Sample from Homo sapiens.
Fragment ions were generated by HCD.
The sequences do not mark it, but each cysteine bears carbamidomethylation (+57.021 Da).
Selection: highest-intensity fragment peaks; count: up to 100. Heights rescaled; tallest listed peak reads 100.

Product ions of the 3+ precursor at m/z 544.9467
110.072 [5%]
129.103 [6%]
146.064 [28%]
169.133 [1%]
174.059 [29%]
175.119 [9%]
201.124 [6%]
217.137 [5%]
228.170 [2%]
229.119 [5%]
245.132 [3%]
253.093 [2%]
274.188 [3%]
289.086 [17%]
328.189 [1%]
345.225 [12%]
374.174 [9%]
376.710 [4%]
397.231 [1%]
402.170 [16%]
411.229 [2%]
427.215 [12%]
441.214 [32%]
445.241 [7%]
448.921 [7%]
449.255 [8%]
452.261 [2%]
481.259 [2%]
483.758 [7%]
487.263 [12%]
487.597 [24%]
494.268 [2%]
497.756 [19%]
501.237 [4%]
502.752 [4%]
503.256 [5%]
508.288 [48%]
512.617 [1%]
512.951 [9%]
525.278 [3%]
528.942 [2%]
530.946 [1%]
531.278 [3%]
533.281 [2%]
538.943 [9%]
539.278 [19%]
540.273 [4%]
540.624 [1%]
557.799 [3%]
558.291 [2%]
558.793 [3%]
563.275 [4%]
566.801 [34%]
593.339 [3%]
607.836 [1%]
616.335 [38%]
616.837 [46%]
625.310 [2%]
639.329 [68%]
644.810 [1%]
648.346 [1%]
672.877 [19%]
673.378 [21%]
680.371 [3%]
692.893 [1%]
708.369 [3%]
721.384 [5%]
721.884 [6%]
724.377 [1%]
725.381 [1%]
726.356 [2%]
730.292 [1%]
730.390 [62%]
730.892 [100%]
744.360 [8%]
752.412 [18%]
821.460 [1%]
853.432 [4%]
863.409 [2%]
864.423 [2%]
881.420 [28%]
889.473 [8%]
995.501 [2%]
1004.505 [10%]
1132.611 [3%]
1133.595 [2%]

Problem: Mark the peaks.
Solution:
| m/z | ion |
|---|---|
| 175.119 | y1+ +R |
| 274.188 | y2+ +V |
| 345.225 | y3+ +A |
| 508.288 | y4+ +Y |
| 639.329 | y5+ +M |
| 752.412 | y6+ +L |
| 376.710 | y6++ |
| 889.473 | y7+ +H |
| 445.241 | y7++ |
| 881.420 | b7+ |
| 441.214 | b7++ |
| 497.756 | b8++ +L |
| 563.275 | b9++ +M |
| 644.810 | b10++ +Y |
| 557.799 | y9-NH3++ |
| 721.384 | y12-NH3++ |
| 726.356 | b6-H2O+ |
| 863.409 | b7-H2O+ |
| 853.432 | a7+ |
| 538.943 | p-H2O+++ |
| 539.278 | p-NH3+++ |
| 328.189 | internal DLV |
| 110.072 | H immonium |
| 721.884 | y12-NH3++ isotope |

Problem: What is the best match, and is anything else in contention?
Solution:
1. [Carbamyl]-MDLVKNHLMYAVR - 90%

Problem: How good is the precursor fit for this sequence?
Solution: Calculation gives m/z 544.9498, hence an error of -5.7 ppm.